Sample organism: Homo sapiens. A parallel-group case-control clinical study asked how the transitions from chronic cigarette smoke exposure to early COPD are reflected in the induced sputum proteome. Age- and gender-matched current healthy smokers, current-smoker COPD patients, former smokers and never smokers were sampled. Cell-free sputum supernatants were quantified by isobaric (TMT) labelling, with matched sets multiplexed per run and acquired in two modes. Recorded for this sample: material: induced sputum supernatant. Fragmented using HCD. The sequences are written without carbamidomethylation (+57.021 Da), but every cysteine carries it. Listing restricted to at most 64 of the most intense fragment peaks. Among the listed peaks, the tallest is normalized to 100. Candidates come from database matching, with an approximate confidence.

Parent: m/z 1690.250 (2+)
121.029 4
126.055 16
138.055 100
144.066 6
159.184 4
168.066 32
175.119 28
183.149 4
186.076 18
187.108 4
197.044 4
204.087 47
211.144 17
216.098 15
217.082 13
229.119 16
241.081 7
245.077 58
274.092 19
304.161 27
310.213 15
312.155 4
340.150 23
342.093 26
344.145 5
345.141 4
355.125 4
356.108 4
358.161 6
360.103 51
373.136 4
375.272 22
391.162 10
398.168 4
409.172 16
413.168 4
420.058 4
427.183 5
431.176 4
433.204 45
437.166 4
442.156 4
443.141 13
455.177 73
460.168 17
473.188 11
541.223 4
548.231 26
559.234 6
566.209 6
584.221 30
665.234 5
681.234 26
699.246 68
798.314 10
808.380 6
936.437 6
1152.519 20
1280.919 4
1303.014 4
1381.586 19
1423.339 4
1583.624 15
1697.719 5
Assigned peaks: 175.119 is y1 +R, 304.161 is y2 +E, 433.204 is y3 +E, 548.231 is y4 +D, 808.380 is y6 +FI, 936.437 is y7 +Q, 1152.519 is y9 +SE, 1381.586 is y12 +GGD, 245.077 is b2 +Q(deam)D, 358.161 is b3 +L, 473.188 is b4 +D, 340.150 is b3-H2O, 455.177 is b4-H2O, 584.221 is b5-H2O, 699.246 is b6-H2O, 798.314 is b7-H2O, 217.082 is a2, 183.149 is internal PL-CO, 187.108 is internal VS, 211.144 is internal PL, 216.098 is internal SQ, 229.119 is internal DL, 310.213 is internal VPL, 312.155 is internal DVP, 342.093 is internal DED-H2O, 344.145 is internal DLD, 345.141 is internal SQE, 355.125 is internal QED-H2O, 360.103 is internal DED, 373.136 is internal QED, 431.176 is internal EDVS, 460.168 is internal SQED
Proposed peptide: Q(deam)DLDEDVSQEDVPLVISDGGDSEQFIDEER
ID confidence: highly likely, 90%
Modified residues: deamidation on Q1
Formula: C140H215N35O62
Intensity explained: 61%
Backbone bonds with an ion: 11 of 29
Protein match: Salivary acidic proline-rich phosphoprotein 1/2 (PRH1, P02810)
Species: Homo sapiens
Stretches of unproven order: Q1-D2, E5-D18, G19-D21, S22-E23, F25-I26